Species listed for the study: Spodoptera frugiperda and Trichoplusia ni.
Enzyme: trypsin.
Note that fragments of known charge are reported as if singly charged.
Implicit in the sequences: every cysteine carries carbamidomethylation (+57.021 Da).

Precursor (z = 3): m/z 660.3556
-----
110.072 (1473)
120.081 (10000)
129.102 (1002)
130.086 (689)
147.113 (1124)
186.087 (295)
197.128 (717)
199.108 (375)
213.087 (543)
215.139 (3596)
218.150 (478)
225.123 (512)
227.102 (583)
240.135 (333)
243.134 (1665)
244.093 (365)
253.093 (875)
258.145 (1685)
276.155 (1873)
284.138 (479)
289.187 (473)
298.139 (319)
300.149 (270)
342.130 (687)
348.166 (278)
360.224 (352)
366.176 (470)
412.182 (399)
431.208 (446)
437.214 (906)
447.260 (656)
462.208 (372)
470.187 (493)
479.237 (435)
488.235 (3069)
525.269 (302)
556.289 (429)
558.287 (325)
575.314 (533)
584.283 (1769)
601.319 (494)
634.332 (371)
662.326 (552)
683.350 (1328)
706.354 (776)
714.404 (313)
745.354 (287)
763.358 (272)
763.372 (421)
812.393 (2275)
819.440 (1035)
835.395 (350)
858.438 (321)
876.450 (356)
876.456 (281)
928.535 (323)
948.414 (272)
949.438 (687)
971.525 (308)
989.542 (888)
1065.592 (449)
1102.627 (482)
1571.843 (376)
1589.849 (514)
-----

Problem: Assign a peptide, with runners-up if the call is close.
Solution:
1. ELFPEANLHTIIIPDEK (confidence 99%)

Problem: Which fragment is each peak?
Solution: {"147.113": "y1", "276.155": "y2", "488.235": "y4", "601.319": "y5", "714.404": "y6", "928.535": "y8", "1065.592": "y9", "1589.849": "y14", "243.134": "b2", "129.102": "y1-H2O", "130.086": "y1-NH3", "258.145": "y2-H2O", "225.123": "b2-H2O", "1571.843": "b14-NH3", "215.139": "a2", "186.087": "internal-AN", "199.108": "internal-PE-CO", "213.087": "internal-PD", "227.102": "internal-PE", "298.139": "internal-PEA", "342.130": "internal-PDE", "412.182": "internal-PEAN", "525.269": "internal-PEANL", "662.326": "internal-PEANLH", "110.072": "imm H", "120.081": "imm F"}

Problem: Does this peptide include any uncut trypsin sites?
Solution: None present.

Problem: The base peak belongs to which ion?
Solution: The peak at m/z 120.081 comes from imm F, that is, the immonium ion of phenylalanine.

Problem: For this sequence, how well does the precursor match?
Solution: Using the theoretical m/z of 660.3543, one obtains an error of +1.9 ppm.